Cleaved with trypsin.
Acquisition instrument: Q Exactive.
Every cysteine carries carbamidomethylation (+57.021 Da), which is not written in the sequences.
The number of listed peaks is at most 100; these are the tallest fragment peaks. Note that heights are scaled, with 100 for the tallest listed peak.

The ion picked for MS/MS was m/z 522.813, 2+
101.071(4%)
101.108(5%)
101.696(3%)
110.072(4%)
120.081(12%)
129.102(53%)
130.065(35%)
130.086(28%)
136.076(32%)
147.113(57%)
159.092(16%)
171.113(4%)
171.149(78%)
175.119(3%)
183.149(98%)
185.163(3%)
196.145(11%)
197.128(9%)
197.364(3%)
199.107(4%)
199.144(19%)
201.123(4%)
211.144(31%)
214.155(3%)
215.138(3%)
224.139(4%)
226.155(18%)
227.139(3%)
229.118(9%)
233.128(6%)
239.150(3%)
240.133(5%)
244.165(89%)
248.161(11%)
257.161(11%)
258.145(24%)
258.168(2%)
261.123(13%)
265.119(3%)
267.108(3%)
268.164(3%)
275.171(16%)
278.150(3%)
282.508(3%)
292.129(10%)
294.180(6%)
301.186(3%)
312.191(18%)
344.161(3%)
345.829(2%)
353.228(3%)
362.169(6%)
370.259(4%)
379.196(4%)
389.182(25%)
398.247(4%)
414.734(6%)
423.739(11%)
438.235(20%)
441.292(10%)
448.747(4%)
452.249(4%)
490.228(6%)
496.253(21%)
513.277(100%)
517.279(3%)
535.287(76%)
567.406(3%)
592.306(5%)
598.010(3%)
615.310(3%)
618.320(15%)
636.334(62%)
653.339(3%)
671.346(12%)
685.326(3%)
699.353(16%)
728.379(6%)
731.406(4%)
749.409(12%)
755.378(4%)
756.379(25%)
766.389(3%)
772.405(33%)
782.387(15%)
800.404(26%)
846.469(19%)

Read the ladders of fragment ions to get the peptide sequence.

The neutral mass is 1043.611 Da for the 2+ precursor at m/z 522.813.

y ions read from the C-terminal end; the starting point is water plus a proton (19.018):
y1 147.113: +128.095 = K
y2 275.171: +128.058 = Q
y3 438.235: +163.064 = Y
y4 535.287: +97.052 = P
y5 636.334: +101.047 = T
y7 846.469: +210.135 = a gap (could be L/I + P, in either order)
Taking the last y ion from MH+ leaves 198.15 = possibly V + V

Together the steps give {198.15}{210.135}TPYQK, with each open stretch written as its mass.

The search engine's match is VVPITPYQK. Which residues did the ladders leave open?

198.15 Da is VV, whose residues add up to 198.137.
210.135 Da is PI, whose residues add up to 210.137.
Its calculated mass is 1043.602 Da, and the precursor gives 1043.611.

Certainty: 0.90
Interpreted peaks: 101.071 = Imm-Q | 101.108 = Imm-K | 129.102 = y1-H2O | 130.086 = y1-NH3 | 136.076 = Imm-Y | 147.113 = y1 | 171.149 = a2 | 199.144 = b2 | 257.161 = y2-H2O | 258.145 = y2-NH3 | 275.171 = y2 | 294.180 = PIT-H2O internal | 312.191 = PIT internal | 344.161 = TPY-H2O internal | 362.169 = TPY internal | 389.182 = PYQ internal | 414.734 = y7-H2O++ | 423.739 = y7++ | 438.235 = y3 | 490.228 = TPYQ internal | 517.279 = y4-H2O | 535.287 = y4 | 618.320 = y5-H2O | 636.334 = y5 | 731.406 = y6-H2O | 846.469 = y7